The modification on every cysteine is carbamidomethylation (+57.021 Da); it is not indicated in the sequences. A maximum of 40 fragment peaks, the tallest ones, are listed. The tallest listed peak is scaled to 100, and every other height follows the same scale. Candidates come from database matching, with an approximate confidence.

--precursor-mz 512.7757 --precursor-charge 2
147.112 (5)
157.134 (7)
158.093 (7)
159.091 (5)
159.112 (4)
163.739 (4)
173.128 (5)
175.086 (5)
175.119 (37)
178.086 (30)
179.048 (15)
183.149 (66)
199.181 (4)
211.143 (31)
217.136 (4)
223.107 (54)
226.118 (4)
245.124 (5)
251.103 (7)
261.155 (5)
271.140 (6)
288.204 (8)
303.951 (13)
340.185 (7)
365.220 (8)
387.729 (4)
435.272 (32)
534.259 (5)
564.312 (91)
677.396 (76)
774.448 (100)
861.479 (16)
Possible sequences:
1. YSPLEFLR | 0.99
Modified residues: none
Intensity explained: 80%
Backbone bonds with an ion: 7 of 7
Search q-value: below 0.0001
Protein: Elongation factor-like GTPase 1 (EFL1, Q7Z2Z2)
Position in protein: 529-536
Taxon: Homo sapiens
Neutral mass: 1023.537 Da
Residues the ladder does not order: none
Fragment ions:
158.093  y1-NH3
175.119  y1
183.149  PL-CO internal
211.143  PL internal
223.107  a2
251.103  b2
288.204  y2
340.185  PLE internal
387.729  y6^2
435.272  y3
564.312  y4
677.396  y5
774.448  y6
861.479  y7

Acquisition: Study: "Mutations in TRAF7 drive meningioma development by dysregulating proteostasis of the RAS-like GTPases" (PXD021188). In terms of species, the sample is from Homo sapiens. Experimental condition: material: primary meningeal cells; extract: tryptic digest, total proteome. Enzyme: trypsin. The experiment used Q Exactive HF as its mass spectrometer.